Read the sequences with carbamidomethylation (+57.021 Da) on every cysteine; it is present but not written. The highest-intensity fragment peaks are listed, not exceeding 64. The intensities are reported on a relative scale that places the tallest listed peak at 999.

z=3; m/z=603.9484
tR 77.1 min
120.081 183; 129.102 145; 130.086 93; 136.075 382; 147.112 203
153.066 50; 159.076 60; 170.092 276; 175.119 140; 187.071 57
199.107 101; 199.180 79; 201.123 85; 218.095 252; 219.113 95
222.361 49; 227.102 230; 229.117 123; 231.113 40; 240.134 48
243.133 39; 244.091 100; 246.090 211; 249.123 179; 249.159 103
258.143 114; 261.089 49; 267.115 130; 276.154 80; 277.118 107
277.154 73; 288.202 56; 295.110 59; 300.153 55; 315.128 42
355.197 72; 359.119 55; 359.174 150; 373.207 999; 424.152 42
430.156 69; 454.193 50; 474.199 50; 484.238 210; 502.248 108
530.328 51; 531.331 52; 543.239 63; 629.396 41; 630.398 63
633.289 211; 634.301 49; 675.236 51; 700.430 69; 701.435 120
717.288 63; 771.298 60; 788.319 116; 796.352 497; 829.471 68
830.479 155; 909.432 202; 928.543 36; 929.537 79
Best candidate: NMIDAGDALIYMEPEK
Reliability: 0.99
Modifications: none; Formula: C78H124N18O27S2; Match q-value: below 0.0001; From protein: Leucine--tRNA ligase, cytoplasmic (Lars1, Q8BMJ2); Species: Mus musculus; Order not fixed by the main ion series: N1-M2, A5-D7
Labelled peaks: 147.112 -> y1, 276.154 -> y2, 373.207 -> y3, 502.248 -> y4, 633.289 -> y5, 796.352 -> y6, 909.432 -> y7, 246.090 -> b2, 359.174 -> b3, 474.199 -> b4, 717.288 -> b7, 788.319 -> b8, 129.102 -> y1-H2O, 130.086 -> y1-NH3, 258.143 -> y2-H2O, 355.197 -> y3-H2O, 484.238 -> y4-H2O, 771.298 -> b8-NH3, 218.095 -> a2, 159.076 -> internal DA-CO, 187.071 -> internal DA, 199.107 -> internal EP-CO, 201.123 -> internal ID-CO, 227.102 -> internal EP, 229.117 -> internal ID, 244.091 -> internal DAG, 249.159 -> internal IY-CO, 261.089 -> internal ME, 267.115 -> internal YM-CO, 277.154 -> internal IY, 295.110 -> internal YM, 300.153 -> internal IDA, 315.128 -> internal AGDA, 359.119 -> internal DAGD, 424.152 -> internal YME, 136.075 -> Imm-Y
Further peaks fit a co-eluting peptide: EFVEAVLELR [z=2] - 175.119 -> y1, 277.118 -> b2, 288.202 -> y2, 530.328 -> y4, 629.396 -> y5, 700.430 -> y6, 829.471 -> y7, 928.543 -> y8

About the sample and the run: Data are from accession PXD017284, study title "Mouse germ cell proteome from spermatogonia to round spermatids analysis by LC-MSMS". This sample is of Mus musculus origin. Proteins were cut into peptides with trypsin. Recorded with HCD fragmentation (instrument: Q Exactive HF).